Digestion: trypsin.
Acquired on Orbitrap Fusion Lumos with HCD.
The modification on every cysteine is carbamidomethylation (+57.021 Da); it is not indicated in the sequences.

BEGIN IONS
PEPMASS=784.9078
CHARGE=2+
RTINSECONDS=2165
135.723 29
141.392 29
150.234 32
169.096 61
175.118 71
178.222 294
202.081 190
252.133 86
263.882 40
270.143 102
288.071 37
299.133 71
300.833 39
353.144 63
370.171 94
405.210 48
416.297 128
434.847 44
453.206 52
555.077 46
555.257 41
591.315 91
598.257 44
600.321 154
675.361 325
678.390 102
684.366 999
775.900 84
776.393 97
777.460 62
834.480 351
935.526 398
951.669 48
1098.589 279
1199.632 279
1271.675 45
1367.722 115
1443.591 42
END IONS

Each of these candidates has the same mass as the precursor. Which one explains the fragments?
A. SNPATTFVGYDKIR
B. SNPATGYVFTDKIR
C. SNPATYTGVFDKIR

Candidate C: SNPATYTGVFDKIR. Matched b and y ions by option: 10 for A, 10 for B and 14 for C.

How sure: 99%
Annotation:
m/z 175.118: y1+
m/z 416.297: y3+
m/z 678.390: y5+
m/z 777.460: y6+
m/z 834.480: y7+
m/z 935.526: y8+
m/z 1098.589: y9+
m/z 1199.632: y10+
m/z 600.321: y10++
m/z 1367.722: y12+
m/z 684.366: y12++
m/z 202.081: b2+
m/z 299.133: b3+
m/z 370.171: b4+
m/z 591.315: y10-H2O++
m/z 675.361: y12-H2O++
m/z 353.144: b4-NH3+
m/z 453.206: b5-H2O+
m/z 775.900: precursor-H2O++
m/z 776.393: precursor-NH3++
m/z 169.096: internal-PA
m/z 252.133: internal-PAT-H2O
m/z 270.143: internal-PAT
m/z 405.210: internal-TGVF